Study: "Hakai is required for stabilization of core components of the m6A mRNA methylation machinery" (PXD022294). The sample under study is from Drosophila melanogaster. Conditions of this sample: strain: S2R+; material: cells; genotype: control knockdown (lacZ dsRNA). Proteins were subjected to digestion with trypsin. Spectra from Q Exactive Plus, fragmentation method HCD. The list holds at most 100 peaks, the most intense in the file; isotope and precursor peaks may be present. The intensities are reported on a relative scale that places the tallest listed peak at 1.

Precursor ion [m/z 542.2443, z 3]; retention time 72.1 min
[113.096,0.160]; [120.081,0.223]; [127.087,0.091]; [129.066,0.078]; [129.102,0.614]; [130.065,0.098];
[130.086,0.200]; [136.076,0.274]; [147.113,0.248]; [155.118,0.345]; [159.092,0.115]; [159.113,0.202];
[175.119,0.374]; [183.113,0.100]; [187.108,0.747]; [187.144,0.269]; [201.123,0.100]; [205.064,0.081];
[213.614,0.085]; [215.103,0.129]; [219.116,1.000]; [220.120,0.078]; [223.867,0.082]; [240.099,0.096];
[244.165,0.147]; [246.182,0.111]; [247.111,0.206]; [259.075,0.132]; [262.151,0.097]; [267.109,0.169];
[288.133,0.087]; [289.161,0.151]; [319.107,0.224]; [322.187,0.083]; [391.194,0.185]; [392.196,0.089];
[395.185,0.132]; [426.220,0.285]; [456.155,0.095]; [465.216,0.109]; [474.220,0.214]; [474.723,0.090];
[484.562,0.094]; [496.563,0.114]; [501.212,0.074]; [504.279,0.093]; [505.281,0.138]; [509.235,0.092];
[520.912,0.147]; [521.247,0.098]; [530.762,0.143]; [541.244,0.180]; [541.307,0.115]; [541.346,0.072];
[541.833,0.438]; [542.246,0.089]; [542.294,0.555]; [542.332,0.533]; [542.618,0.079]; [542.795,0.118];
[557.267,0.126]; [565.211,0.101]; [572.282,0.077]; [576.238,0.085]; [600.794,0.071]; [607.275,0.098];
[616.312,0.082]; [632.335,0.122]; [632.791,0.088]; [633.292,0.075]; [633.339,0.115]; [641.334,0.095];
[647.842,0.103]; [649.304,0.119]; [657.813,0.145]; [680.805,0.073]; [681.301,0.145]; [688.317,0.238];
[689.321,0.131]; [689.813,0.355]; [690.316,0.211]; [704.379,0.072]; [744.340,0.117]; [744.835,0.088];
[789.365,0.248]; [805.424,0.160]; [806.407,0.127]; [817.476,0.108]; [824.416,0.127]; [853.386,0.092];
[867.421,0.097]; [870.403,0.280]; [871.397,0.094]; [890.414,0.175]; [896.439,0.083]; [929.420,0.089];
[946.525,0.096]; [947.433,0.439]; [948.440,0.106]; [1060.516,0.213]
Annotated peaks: 120.081 = imm(F), 175.119 = y1, 183.113 = b2-CH4SO, 213.614 = y3^2+, 219.116 = a2, 220.120 = a2 isotope, 247.111 = b2, 289.161 = y2, 319.107 = NGM[Oxidation] internal, 395.185 = y6^2+, 426.220 = y3, 465.216 = y8-H2O^2+, 474.220 = y8^2+, 474.723 = y8^2+ isotope, 501.212 = b5-CH4SO, 520.912 = p-CH4SO^3+, 521.247 = p-CH4SO^3+ isotope, 530.762 = y9^2+, 542.246 = p^3+, 565.211 = b5, 600.794 = y11-CH4SO^2+, 632.791 = y11^2+, 633.292 = y11^2+ isotope, 657.813 = y12-CH4SO^2+, 680.805 = y12-H2O^2+, 681.301 = y12-NH3^2+, 688.317 = y5, 689.321 = y5 isotope, 689.813 = y12^2+, 690.316 = y12^2+ isotope, 789.365 = y6, 890.414 = y7, 929.420 = y8-H2O, 947.433 = y8, 948.440 = y8 isotope, 1060.516 = y9
Possible peptides:
1) M[Oxidation]VNGM[Oxidation]IGTTFDHNR (firm, 99%)
Modifications: oxidation on M1 and oxidation on M5; Chemical formula: C66H105N21O23S2; Mass error: -1.4 ppm; Backbone bonds with an ion: 10 of 13; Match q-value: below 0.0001; Protein: phosphatidylinositol 3-kinase (Pi3K92E, H1ZY88); Organism: Drosophila melanogaster